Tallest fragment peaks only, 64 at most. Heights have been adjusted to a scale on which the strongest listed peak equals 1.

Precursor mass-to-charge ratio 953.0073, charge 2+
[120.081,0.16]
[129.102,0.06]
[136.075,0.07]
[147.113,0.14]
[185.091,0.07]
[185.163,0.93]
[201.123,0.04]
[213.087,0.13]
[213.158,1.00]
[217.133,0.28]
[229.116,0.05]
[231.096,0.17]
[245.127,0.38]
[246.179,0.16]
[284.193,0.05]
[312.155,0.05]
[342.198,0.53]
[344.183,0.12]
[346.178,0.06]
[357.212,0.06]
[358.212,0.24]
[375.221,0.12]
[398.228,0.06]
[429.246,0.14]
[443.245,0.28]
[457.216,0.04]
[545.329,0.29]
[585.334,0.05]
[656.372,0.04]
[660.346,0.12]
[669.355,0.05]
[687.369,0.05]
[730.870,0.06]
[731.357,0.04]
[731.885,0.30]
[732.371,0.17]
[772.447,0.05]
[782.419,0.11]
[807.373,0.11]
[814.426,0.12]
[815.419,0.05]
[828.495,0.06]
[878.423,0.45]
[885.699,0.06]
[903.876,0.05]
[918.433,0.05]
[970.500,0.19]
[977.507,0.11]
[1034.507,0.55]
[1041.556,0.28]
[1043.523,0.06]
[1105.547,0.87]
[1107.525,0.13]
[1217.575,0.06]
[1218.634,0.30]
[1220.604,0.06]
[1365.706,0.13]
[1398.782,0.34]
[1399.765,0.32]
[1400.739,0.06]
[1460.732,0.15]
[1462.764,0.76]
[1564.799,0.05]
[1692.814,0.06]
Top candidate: VIETPFIAGVAM(ox)DGIEVK, almost certain
Modifications: oxidation on M12; Elemental formula: C86H141N19O27S; Mass error: +1.9 ppm; Share of listed intensity explained: 80%; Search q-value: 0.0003; Precursor neutral mass: 1904.000 Da
Fragment ions: 213.158 [b2], 185.163 [a2], 1105.547 [y11], 1462.764 [y14], 1034.507 [y10], 342.198 [b3], 878.423 [y8], 245.127 [internal PF], 1218.634 [y12], 731.885 [y14²⁺], 545.329 [y5], 1041.556 [y11-CH4SO], 443.245 [b4], 217.133 [internal PF-CO], 358.212 [internal PFI], 231.096 [internal ET], 120.081 [immonium F], 246.179 [y2], 147.113 [y1], 429.246 [internal PFIA], 213.087 [internal ET-H2O], 1365.706 [y13], 344.183 [internal IET], 660.346 [y6], 375.221 [y3], 814.426 [y8-CH4SO], 782.419 [y15²⁺], 977.507 [y9], 807.373 [y7], 357.212 [y3-H2O], 1692.814 [y16], 129.102 [y1-H2O], 229.116 [internal EV], 585.334 [internal PFIAGV], 669.355 [b6-H2O], 687.369 [b6], 201.123 [internal EV-CO]

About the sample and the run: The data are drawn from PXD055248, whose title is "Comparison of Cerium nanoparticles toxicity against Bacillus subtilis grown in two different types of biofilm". Derived from Bacillus subtilis. Sample conditions: strain: NCIB3610. The sample was digested using trypsin. Acquisition instrument: Q Exactive.